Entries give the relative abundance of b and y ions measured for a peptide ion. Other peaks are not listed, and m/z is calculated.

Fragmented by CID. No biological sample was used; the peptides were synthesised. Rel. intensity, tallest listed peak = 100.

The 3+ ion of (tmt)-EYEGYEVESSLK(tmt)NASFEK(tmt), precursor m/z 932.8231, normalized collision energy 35
359.213 25 b1
376.276 43 y1
505.318 14 y2
522.276 22 b2
641.382 20 y7(2+)
651.319 53 b3
652.387 35 y3
697.924 16 y8(2+)
708.340 20 b4
739.419 43 y4
741.440 29 y9(2+)
784.956 84 y10(2+)
810.456 35 y5
849.477 31 y11(2+)
871.404 29 b5
899.012 63 y12(2+)
924.499 24 y6
936.985 8 b12(2+)
963.533 20 y13(2+)
994.007 63 b13(2+)
1000.446 57 b6
1029.525 51 b14(2+)
1045.065 18 y14(2+)
1073.041 20 b15(2+)
1073.575 100 y15(2+)
1099.515 24 b7
1138.097 31 y16(2+)
1146.575 18 b16(2+)
1211.097 43 b17(2+)
1219.628 71 y17(2+)
1228.557 35 b8
1281.757 16 y7
1315.589 8 b9
1394.841 4 y8
1402.621 4 b10
1481.873 4 y9
1515.705 6 b11
1568.905 6 y10
1697.947 4 y11

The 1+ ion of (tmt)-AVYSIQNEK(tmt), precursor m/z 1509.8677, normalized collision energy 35
505.318 9 y2
563.339 20 b3
619.361 30 y3
650.371 39 b4
747.420 39 y4
763.455 27 b5
860.504 20 y5
891.514 49 b6
947.536 50 y6
1005.557 39 b7
1110.599 72 y7
1134.599 100 b8
1209.668 56 y8

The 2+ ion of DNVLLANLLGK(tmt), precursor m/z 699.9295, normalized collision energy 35
230.077 9 b2
329.146 8 b3
376.276 44 y1
433.297 100 y2
442.230 8 b4
479.318 1 y7(2+)
535.860 6 y8(2+)
546.381 45 y3
555.314 15 b5
626.351 16 b6
642.416 5 y10(2+)
659.465 14 y4
740.394 6 b7
773.508 20 y5
844.545 21 y6
853.478 27 b8
957.629 10 y7
966.562 48 b9
1023.583 15 b10
1070.714 6 y8
1169.782 2 y9

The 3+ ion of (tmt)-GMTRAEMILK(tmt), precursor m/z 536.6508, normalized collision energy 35
245.184 2 y2(2+)
287.192 3 b1
338.194 21 b4(2+)
367.246 3 y4(2+)
373.713 6 b5(2+)
376.276 63 y1
418.232 8 b2
431.767 1 y5(2+)
438.234 90 b6(2+)
467.286 3 y6(2+)
489.360 100 y2
503.754 27 b7(2+)
519.280 14 b3
545.336 4 y7(2+)
560.296 24 b8(2+)
595.860 5 y8(2+)
602.444 53 y3
616.838 23 b9(2+)
661.380 10 y9(2+)
675.381 2 b4
733.484 49 y4
862.527 6 y5
875.461 4 b6
933.564 10 y6
1006.501 2 b7
1119.585 4 b8
1232.669 3 b9

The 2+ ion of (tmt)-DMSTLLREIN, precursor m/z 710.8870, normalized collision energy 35
345.197 88 b1
476.238 20 b2
523.797 100 b7(2+)
531.289 13 y4
563.270 20 b3
588.318 89 b8(2+)
644.373 90 y5
664.317 37 b4
757.457 12 y6
777.401 95 b5
858.504 16 y7
890.485 66 b6
945.536 38 y8
1046.587 2 b7
1076.577 75 y9
1175.629 11 b8

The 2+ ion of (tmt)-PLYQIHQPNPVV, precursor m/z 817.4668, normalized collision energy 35
314.207 10 y3
428.250 3 y4
440.307 2 b2
491.290 10 b6(2+)
525.303 23 y5
555.319 36 b7(2+)
597.817 2 y10(2+)
603.370 7 b3
653.362 9 y6
654.359 3 y11(2+)
660.867 62 b9(2+)
709.393 28 b10(2+)
731.429 11 b4
758.927 100 b11(2+)
790.421 10 y7
844.513 19 b5
903.505 2 y8
981.572 23 b6
1109.630 77 b7
1194.627 1 y10
1320.726 6 b9

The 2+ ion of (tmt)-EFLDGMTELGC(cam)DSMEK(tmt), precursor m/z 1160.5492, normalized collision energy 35
359.213 6 b1
376.276 11 y1
505.318 6 y2
506.281 14 b2
619.365 11 b3
636.359 5 y3
723.391 47 y4
734.392 100 b4
791.414 9 b5
838.418 6 y5
922.454 15 b6
981.446 2 y15(2+)
998.448 6 y6
1023.502 9 b7
1055.470 31 y7
1168.554 10 y8
1265.629 16 b9
1297.597 8 y9
1322.650 6 b10
1398.644 14 y10
1482.681 2 b11
1529.685 4 y11
1586.706 68 y12
1597.708 25 b12
1684.740 3 b13
1701.733 9 y13
1814.817 3 y14
1815.780 3 b14
1944.823 5 b15
1961.886 5 y15

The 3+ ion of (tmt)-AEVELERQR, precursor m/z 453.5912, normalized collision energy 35
175.119 10 y1
230.143 28 y3(2+)
294.664 2 y4(2+)
301.207 4 b1
303.178 11 y2
351.206 100 y5(2+)
415.728 3 y6(2+)
430.250 39 b2
459.279 2 y3
465.262 45 y7(2+)
528.798 18 b7(2+)
529.318 44 b3
588.321 2 y4
592.827 20 b8(2+)
658.361 60 b4
701.405 1 y5
771.445 6 b5
900.488 9 b6

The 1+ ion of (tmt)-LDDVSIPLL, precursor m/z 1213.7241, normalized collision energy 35
458.281 13 b2
573.308 42 b3
672.377 22 b4
759.409 61 b5
871.477 3 y8
872.493 100 b6
969.545 3 b7
1082.630 7 b8

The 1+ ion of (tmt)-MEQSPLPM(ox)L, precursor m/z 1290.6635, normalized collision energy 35
376.190 2 y3
490.253 8 b2
586.327 3 y5
618.312 17 b3
673.359 2 y6
705.344 42 b4
801.417 1 y7
802.397 6 b5
915.481 100 b6
1012.534 3 b7
1159.569 11 b8

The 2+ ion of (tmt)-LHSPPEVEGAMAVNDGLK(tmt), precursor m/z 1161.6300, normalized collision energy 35
343.254 8 b1
376.276 10 y1
480.313 33 b2
489.360 3 y2
546.381 93 y3
567.345 66 b3
588.317 2 b9(2+)
602.831 2 y10(2+)
623.835 1 b10(2+)
661.408 6 y4
664.398 2 b4
689.355 1 b11(2+)
724.874 2 b12(2+)
761.451 1 b5
774.408 2 b13(2+)
775.451 22 y5
829.935 2 y14(2+)
831.430 1 b14(2+)
874.520 15 y6
878.461 54 y15(2+)
890.493 19 b6
917.454 2 b16(2+)
921.977 4 y16(2+)
945.557 19 y7
973.996 1 b17(2+)
989.562 14 b7
990.507 24 y17(2+)
1076.597 18 y8
1118.604 24 b8
1175.626 3 b9
1204.656 37 y10
1246.663 7 b10
1333.698 19 y11
1377.703 10 b11
1432.767 16 y12
1448.740 7 b12
1547.809 13 b13
1561.809 3 y13
1658.862 12 y14
1661.852 6 b14
1755.915 100 y15
1776.879 58 b15
1833.900 1 b16
1842.947 23 y16
1946.984 6 b17
1980.006 6 y17

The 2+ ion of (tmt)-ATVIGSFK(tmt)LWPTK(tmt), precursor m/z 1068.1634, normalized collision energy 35
301.207 2 b1
376.276 23 y1
402.255 14 b2
477.323 6 y2
501.323 24 b3
574.376 100 y3
614.407 24 b4
615.902 1 y6(2+)
631.897 13 b8(2+)
671.429 12 b5
688.439 19 b9(2+)
689.437 4 y7(2+)
732.953 6 y8(2+)
758.461 10 b6
760.456 57 y4
761.463 32 y9(2+)
781.479 27 b10(2+)
818.005 12 y10(2+)
830.005 2 b11(2+)
867.540 8 y11(2+)
873.540 21 y5
880.529 6 b12(2+)
905.529 8 b7
918.063 17 y12(2+)
1230.797 17 y6
1262.787 42 b8
1375.871 61 b9
1377.866 12 y7
1464.898 12 y8
1521.919 41 y9
1561.951 72 b10
1635.003 17 y10
1734.072 4 y11
1760.051 6 b12
1835.120 5 y12

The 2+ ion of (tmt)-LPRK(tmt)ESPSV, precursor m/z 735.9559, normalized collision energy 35
302.171 5 y3
343.254 38 b1
389.203 2 y4
477.337 20 b4(2+)
516.306 3 y7(2+)
518.246 1 y5
541.858 100 b5(2+)
564.832 41 y8(2+)
585.374 53 b6(2+)
596.408 9 b3
633.900 11 b7(2+)
677.416 74 b8(2+)
875.504 14 y6
953.666 3 b4
1031.605 3 y7
1082.709 7 b5
1128.657 57 y8
1169.741 8 b6